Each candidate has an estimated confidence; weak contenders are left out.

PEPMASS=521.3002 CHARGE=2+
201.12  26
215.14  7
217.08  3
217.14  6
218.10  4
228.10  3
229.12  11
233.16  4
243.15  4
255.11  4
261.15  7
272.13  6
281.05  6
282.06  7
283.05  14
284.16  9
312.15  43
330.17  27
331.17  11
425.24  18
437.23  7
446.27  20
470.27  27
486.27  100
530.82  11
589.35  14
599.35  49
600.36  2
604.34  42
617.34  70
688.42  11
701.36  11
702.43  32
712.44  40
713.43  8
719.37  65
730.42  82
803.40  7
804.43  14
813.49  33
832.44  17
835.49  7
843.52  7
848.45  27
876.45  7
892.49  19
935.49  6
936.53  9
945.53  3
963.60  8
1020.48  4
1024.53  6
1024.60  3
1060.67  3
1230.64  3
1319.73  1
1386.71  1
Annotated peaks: 486.27 (y4), 599.35 (y5 +L), 712.44 (y6 +L), 813.49 (y7 +T), 229.12 (b2 +DL), 330.17 (b3 +T), 272.13 (y2-H2O), 312.15 (b3-H2O), 425.24 (b4-H2O), 201.12 (a2)
Leading candidate: DLTLLPVDR (99%)
PTMs: none
Elemental formula: C46H80N12O15
Explained intensity: 35%
Bonds covered: 4 of 8
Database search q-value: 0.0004
Residues whose order the peaks leave open: D1-L2, P6-R9
Another precursor seems to contribute: RDVVFLIDGTTAVR (3+, m/z 521.30): 617.34 (b5), 719.37 (y7), 730.42 (b6), 945.53 (y9)

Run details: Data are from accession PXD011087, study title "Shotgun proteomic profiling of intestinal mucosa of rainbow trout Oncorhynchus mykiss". Taxon: Oncorhynchus mykiss. The sample: material: posterior intestinal mucosa; treatment: mock exposure (sterile tryptic soya broth); time: 3 days post exposure; extract: FASP tryptic digest. Digestion of the proteins employed trypsin. Run on TripleTOF 5600.